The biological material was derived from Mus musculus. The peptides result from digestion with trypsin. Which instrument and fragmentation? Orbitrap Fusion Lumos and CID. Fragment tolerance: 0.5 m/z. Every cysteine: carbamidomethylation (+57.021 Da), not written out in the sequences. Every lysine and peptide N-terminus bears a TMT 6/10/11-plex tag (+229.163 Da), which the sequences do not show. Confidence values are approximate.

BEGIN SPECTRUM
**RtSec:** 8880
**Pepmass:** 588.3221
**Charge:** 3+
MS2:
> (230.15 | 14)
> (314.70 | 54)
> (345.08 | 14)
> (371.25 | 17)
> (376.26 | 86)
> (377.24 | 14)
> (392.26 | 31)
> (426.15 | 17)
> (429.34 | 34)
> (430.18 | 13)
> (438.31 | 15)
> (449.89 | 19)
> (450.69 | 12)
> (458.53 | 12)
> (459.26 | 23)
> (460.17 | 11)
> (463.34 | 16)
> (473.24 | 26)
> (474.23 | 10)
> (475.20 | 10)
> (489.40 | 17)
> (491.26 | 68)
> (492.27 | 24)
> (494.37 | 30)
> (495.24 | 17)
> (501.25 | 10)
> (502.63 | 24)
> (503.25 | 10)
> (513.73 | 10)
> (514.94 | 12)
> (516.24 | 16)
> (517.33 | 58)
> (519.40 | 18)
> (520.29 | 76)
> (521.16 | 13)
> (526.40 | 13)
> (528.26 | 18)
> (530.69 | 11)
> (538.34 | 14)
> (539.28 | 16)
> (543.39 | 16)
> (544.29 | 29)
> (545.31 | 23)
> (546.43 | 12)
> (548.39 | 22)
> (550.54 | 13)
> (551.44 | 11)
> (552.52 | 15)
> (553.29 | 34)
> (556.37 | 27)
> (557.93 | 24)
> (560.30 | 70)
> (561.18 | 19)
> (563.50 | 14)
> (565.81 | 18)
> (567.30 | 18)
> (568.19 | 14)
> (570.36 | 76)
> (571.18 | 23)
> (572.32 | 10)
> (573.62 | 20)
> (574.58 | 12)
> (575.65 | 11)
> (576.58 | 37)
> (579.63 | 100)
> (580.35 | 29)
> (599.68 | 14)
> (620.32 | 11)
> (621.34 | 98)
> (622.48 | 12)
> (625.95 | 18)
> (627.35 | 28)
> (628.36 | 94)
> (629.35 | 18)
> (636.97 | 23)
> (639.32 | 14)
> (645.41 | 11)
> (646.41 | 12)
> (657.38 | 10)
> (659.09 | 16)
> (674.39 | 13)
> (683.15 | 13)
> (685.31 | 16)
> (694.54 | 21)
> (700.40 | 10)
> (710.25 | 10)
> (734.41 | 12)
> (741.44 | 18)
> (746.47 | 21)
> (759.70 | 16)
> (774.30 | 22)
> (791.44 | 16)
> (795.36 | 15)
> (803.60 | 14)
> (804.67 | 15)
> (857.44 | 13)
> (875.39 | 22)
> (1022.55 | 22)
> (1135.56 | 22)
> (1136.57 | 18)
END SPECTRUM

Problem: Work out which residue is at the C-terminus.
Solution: Lysine, i.e. K.

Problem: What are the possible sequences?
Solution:
1. DNPAFTFLHDK, secure

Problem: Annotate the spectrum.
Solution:
376.26,y(1)
377.24,y(1) M+1
429.34,b(6)-H2O(2+)
438.31,b(6)(2+)
459.26,b(2)
491.26,y(2)
492.27,y(2) M+1
528.26,a(3)
539.28,b(3)-NH3
556.37,b(3)
627.35,b(4)
628.36,y(3)
629.35,y(3) M+1
636.97,b(9)(2+)
694.54,b(10)(2+)
741.44,y(4)
875.39,b(6)
1022.55,b(7)
1135.56,b(8)

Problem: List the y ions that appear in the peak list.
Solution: y1, y2, y3 and y4.

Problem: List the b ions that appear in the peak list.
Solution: b2, b3, b4, b6, b7, b8, b9 and b10.

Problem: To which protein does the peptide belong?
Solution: SURP and G-patch domain-containing protein 1 (Sugp1, Q8CH02), residues 212 to 222.

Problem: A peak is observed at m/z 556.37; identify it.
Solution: The signal at m/z 556.37 is annotated b(3): the first 3 residues (DNP), charge 1+.